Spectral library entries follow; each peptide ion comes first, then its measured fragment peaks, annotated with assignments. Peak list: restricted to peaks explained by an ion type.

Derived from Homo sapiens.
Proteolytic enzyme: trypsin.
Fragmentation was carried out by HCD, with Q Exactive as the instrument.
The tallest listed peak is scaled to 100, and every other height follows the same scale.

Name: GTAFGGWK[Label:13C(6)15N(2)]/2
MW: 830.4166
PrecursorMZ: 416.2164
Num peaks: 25
120.081 40 imm F
131.082 63 a2
137.117 19 y1-H2O
141.066 52 b2-H2O
145.097 12 TA-CO internal
155.127 31 y1
159.077 41 b2
159.092 44 imm W
173.093 9 TA internal
191.118 22 AF-CO internal
212.104 45 b3-H2O
219.114 8 AF internal
230.114 6 b3
244.109 4 GW internal
262.119 8 FGG internal
301.132 7 GGW internal
301.663 7 y5^2
333.154 6 AFGG internal
341.207 23 y2
398.229 18 y3
407.213 9 p-H2O^2
448.198 5 FGGW internal
455.250 100 y4
602.319 78 y5
673.356 88 y6
Estimated confidence: 0.99

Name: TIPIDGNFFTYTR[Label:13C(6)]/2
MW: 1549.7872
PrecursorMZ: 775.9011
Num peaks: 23
120.081 6 imm F
136.076 13 imm Y
181.139 7 y1
183.149 99 IP-CO internal
187.144 66 a2
211.144 27 IP internal
215.139 11 b2
282.186 4 y2
326.172 21 PID internal
383.194 4 PIDG internal
445.251 5 y3
546.299 13 y4
644.301 4 PIDGNF internal
660.323 4 y11-NH3^2
668.836 45 y11^2
693.367 22 y5
840.436 17 y6
954.473 8 y7
1011.501 37 y8
1109.498 5 y9-NH3
1126.527 100 y9
1239.613 28 y10
1336.665 44 y11
Estimated confidence: 0.99

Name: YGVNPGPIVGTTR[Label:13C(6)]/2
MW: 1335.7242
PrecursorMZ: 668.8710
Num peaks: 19
129.103 5 GV-CO internal
136.076 19 imm Y
155.082 14 PG internal
157.098 5 GV internal
212.104 6 NP internal
214.119 8 VN internal
221.093 27 b2
271.141 8 GVN internal
320.161 14 b3
375.236 9 y7^2
434.202 10 b4
440.257 14 y4
452.272 26 y9^2
464.288 3 PGPIV internal
539.326 14 y5
749.463 26 y7
806.484 24 y8
903.538 100 y9
1017.581 19 y10
Estimated confidence: 0.99

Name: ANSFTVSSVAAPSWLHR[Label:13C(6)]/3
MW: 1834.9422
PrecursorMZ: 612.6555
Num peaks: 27
110.072 8 imm H
120.081 19 imm F
158.092 6 a2
159.092 5 imm W
169.061 21 b2-NH3
173.129 19 TV-CO internal
181.139 17 y1
186.088 37 b2
187.108 6 VS internal
201.124 12 TV internal
255.110 17 b3-H2O
256.131 9 APS internal
273.118 12 b3
318.145 10 SFT-H2O internal
318.199 9 y2
336.156 6 SFT internal
401.228 28 y6^2
431.282 7 y3
436.746 7 y7^2
617.363 8 y4
704.396 13 y5
801.447 100 y6
872.486 37 y7
943.522 52 y8
1042.589 10 y9
1129.614 10 y10
1216.658 22 y11
Estimated confidence: 0.99

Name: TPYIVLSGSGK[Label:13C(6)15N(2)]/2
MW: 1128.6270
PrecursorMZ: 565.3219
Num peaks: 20
136.076 74 imm Y
137.117 12 y1-H2O
171.113 63 a2
199.108 36 b2
212.149 15 y2
213.161 7 IV internal
233.129 41 PY-CO internal
249.160 23 YI-CO internal
261.124 28 PY internal
277.154 13 YI internal
356.200 13 y4
362.171 38 b3
374.209 12 PYI internal
443.235 48 y5
475.254 9 b4
514.798 25 y10^2
556.320 57 y6
655.388 100 y7
768.471 71 y8
931.536 55 y9
Estimated confidence: 0.99